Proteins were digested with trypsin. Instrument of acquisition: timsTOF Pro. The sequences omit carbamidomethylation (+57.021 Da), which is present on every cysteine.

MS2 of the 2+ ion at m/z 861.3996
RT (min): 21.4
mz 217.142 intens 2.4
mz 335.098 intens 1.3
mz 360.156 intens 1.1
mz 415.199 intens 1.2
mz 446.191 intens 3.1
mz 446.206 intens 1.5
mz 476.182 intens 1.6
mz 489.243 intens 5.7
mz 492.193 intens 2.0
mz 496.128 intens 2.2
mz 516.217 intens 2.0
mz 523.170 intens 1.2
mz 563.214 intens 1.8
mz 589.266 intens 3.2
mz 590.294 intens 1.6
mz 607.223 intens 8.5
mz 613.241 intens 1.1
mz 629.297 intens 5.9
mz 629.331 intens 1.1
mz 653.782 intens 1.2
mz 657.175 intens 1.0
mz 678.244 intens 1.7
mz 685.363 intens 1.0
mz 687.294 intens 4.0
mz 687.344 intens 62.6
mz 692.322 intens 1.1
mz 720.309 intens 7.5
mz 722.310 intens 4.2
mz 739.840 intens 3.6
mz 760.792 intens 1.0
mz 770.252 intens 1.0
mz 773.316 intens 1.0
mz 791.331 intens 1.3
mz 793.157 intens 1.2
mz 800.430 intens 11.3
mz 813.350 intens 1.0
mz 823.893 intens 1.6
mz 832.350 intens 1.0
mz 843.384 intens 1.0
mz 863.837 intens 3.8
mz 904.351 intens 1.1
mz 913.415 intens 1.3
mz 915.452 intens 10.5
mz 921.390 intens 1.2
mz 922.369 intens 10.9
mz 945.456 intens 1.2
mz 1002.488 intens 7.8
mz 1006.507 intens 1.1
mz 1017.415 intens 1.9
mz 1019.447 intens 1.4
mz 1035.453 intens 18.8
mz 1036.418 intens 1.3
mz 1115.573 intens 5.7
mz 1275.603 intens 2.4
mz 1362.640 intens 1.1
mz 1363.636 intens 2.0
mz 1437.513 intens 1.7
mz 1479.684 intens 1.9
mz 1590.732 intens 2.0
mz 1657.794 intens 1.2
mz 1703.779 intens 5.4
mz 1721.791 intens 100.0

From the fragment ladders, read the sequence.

The precursor ion at m/z 861.3996 carries charge 2+, so its neutral mass is 1720.785 Da.

y series read C-terminus first; origin at water plus a proton (19.018):
y? 489.243: +470.225 = an open gap
y? 590.294: +101.051 = T
y? 687.344: +97.050 = P
y? 800.430: +113.086 = L/I
y? 915.452: +115.022 = D
y? 1002.488: +87.036 = S
y? 1115.573: +113.085 = L/I
y? 1275.603: +160.030 = C(+57.02)
y? 1362.640: +87.037 = S
y? 1590.732: +228.092 = a gap that fits D + L/I, or E + V, or M + P, or N + N (order open)
Beyond the last y ion, up to the whole peptide (MH+): 131.06 = M

b series, read from the N-terminus, starting from a proton (1.007):
b? 360.156: +359.149 = an open gap
b? 607.223: +247.067 = a gap that fits C(+57.02) + S (order open)
b? 720.309: +113.086 = L/I
b? 922.369: +202.060 = a gap that fits A + M, or D + S (order open)
b? 1035.453: +113.084 = L/I

That gives M(228.092 Da)SCLSDLPT(470.225 Da); these steps do not settle the rest. L stands for leucine or isoleucine, which have the same mass.

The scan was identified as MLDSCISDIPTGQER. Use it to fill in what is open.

- LD: calculated 228.111, observed 228.092
- GQER: calculated 470.224, observed 470.225
Whole peptide: calculated 1720.776 Da, measured 1720.785.

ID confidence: confident
Identified fragments:
b3: 360.16
y3-17: 415.20
internal LDSC: 476.18
y4: 489.24
y5: 590.29
b5: 607.22
y11-18^2+: 629.30
y6: 687.34
b6: 720.31
y7: 800.43
b8-18: 904.35
y8: 915.45
b8: 922.37
y9: 1002.49
b9: 1035.45
y10: 1115.57
y11: 1275.60
y12: 1362.64
y14: 1590.73
p: 1721.79